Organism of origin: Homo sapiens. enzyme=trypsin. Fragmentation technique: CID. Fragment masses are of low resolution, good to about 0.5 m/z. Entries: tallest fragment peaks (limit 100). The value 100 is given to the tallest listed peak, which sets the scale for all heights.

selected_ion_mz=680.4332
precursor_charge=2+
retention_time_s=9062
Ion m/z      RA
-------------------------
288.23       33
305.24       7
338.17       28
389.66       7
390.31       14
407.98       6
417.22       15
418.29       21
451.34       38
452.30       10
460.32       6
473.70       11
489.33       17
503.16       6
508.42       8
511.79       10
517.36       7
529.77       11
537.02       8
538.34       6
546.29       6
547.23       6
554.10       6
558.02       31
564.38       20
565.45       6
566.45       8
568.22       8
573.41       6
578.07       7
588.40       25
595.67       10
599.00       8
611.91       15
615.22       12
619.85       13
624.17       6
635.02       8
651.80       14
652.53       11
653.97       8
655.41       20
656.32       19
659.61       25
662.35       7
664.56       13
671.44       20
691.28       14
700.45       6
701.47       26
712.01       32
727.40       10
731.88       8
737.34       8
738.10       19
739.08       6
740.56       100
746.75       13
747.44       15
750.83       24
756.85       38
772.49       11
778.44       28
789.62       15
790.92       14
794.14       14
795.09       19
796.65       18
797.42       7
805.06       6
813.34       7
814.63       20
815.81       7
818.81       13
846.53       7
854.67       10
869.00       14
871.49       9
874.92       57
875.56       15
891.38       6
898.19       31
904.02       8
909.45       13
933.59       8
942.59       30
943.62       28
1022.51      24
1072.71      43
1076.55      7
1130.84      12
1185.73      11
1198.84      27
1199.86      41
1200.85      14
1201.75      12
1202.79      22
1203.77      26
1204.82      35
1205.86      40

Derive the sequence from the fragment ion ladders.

The precursor sits at m/z 680.4332 with charge 2+, so the neutral mass is 1358.852 Da.

Stepping through the y ions from the C-terminus, beginning from water plus a proton (19.018):
y2 288.23: +269.21 = tentatively L/I + R, order unknown
y3 417.22: +128.99 = E
y4 546.29: +129.07 = E
y6 772.49: +226.20 = tentatively E + P, or L/I + L/I, order unknown
y7 871.49: +99.00 = V
y8 942.59: +71.10 = A
Step from the last y ion to MH+: 417.27 = L/I with the terminal +304.21

Reading from the N-terminal end, the b series starts at a proton (1.007):
b1 418.29: +417.28 = L/I with the terminal +304.21
b2 489.33: +71.04 = A
b3 588.40: +99.07 = V
b4 701.47: +113.07 = L/I
b5 814.63: +113.16 = L/I
b7 1072.71: +258.08 = maybe E + E
b8 1185.73: +113.02 = L/I
What remains between the final b ion and the whole peptide (MH+, less water)? 156.12 = R

[TMTpro]-LAVILEELR is the matched peptide, and its calculated mass is 1358.846 Da. The mass differences alone cannot distinguish L from I.

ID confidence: very high
Peak assignments:
y2	288.23
y3	417.22
y4	546.29
y6	772.49
y7	871.49
y8	942.59
b1	418.29
b2	489.33
b3	588.40
b4	701.47
b5	814.63
b7	1072.71
b8	1185.73
b5-H2O	796.65
a1	390.31
precursor-H2O++	671.44
b5 M+1	815.81